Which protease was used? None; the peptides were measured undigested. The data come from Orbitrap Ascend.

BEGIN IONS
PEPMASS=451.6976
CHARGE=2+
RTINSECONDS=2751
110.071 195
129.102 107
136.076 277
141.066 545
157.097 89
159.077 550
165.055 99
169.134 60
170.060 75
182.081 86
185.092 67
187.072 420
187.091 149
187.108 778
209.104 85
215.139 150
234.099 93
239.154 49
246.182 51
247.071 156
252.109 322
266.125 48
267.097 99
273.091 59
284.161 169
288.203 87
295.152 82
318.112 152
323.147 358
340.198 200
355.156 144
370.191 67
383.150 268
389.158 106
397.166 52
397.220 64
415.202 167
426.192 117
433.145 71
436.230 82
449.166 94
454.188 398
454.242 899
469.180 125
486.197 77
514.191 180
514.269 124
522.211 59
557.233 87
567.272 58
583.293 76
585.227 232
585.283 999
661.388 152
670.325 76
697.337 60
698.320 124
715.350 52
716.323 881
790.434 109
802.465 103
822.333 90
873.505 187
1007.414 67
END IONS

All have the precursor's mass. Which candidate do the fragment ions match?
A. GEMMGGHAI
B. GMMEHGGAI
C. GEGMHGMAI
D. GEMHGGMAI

GEMMGGHAI, labeled A.

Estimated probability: 0.99
Peak assignments: 585.283 = y6, 454.242 = y5, 716.323 = y7, 159.077 = a2, 187.072 = b2, 323.147 = internal-GGHA, 252.109 = internal-GGH, 383.150 = internal-MGGH, 340.198 = y3, 110.071 = H immonium, 318.112 = b3, 397.220 = y4, 266.125 = internal-GHA
Probable co-eluting peptide: SPVMVSNPA, charge 2, m/z 451.23; its peaks: 185.092 = b2, 187.108 = y2, 284.161 = b3, 415.202 = b4, 514.269 = b5, 715.350 = b7